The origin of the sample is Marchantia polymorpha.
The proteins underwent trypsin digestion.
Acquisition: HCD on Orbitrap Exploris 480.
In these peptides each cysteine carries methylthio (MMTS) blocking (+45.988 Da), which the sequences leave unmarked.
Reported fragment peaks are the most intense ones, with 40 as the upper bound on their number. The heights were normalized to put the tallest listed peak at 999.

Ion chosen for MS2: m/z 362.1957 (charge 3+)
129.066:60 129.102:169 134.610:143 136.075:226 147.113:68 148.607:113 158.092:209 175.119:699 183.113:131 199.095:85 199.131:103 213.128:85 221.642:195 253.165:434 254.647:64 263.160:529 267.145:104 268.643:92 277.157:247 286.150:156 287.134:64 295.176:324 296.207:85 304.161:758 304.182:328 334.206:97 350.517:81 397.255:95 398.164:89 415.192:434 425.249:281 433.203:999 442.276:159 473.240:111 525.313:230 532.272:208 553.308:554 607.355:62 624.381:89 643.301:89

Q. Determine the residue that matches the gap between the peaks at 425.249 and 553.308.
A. It works out to 128.059, which fits glutamine (Q) (residue mass 128.059).

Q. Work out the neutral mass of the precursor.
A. 1083.565 Da, calculated as (m/z − 1.00728) × 3.

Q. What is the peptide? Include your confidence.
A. (+26.02)-LREQVEER
Posterior probability: 0.90

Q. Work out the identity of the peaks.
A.
y1	175.119
y2	304.161
y3	433.203
y4	532.272
y7++	473.240
b2	296.207
b2++	148.607
b3	425.249
b3++	213.128
b4	553.308
b4++	277.157
y1-NH3	158.092
y2-H2O	286.150
y2-NH3	287.134
y3-H2O	415.192
y5-NH3	643.301
b4-NH3++	268.643
a3	397.255
a4	525.313

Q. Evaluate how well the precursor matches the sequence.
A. Theory gives m/z 362.1964; the error is then -1.8 ppm.

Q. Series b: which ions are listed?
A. b2, b3 and b4.

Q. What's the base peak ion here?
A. For m/z 433.203, the assignment is y3: the last 3 residues (EER), charge 1+.

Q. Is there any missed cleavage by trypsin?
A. Yes, 1: after R2.